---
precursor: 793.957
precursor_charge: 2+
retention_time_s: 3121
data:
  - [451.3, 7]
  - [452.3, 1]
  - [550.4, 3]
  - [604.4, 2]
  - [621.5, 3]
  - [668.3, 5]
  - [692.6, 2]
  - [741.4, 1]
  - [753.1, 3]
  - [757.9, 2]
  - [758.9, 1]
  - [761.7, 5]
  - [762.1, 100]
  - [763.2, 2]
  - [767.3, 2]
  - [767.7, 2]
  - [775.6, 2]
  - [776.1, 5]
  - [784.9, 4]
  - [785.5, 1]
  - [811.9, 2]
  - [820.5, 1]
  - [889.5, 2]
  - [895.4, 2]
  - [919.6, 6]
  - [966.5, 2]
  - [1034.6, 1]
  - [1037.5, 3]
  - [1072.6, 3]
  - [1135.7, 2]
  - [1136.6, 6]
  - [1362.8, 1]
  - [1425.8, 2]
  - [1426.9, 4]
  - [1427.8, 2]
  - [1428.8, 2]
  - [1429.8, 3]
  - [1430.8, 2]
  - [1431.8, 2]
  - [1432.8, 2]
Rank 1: (tmtpro)-M(ox)TDVQAAVK(tmtpro), probability 99%
PTMs: a TMTpro tag on the N-terminus, oxidation on M1 and a TMTpro tag on K9
Chemical formula: C56[13C]14H121N13[15N]4O21S
Calculated mass: 1585.8995 Da
Matched intensity: 24%
Backbone bonds with an ion: 6 of 8
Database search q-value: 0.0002
Protein match: Nucleoside ABC transporter, periplasmic nucleoside-binding protein (KY5_5018, A0A291QET9)
Position in protein: 325-333
Species: Streptomyces formicae
Residues the ladder does not order: T2-D3, V4-Q5
Assignments: {"451.3": "y1+", "919.6": "y6+", "1136.6": "b8+", "668.3": "b3+", "784.9": "prec-H2O++", "621.5": "y3+", "550.4": "y2+", "1037.5": "b7+", "966.5": "b6+", "692.6": "y4+", "1135.7": "y8+", "604.4": "y3-NH3+", "895.4": "b5+"}

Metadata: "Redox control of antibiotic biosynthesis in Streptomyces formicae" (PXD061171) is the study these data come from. The sample under study is from Streptomyces formicae. Recorded for this sample: material: whole-cell biomass; medium: SFM agar; time: 5 days growth. Proteins were digested with trypsin. Setup: Orbitrap Eclipse, CID. The fragment scans are low resolution (about ±0.5 m/z).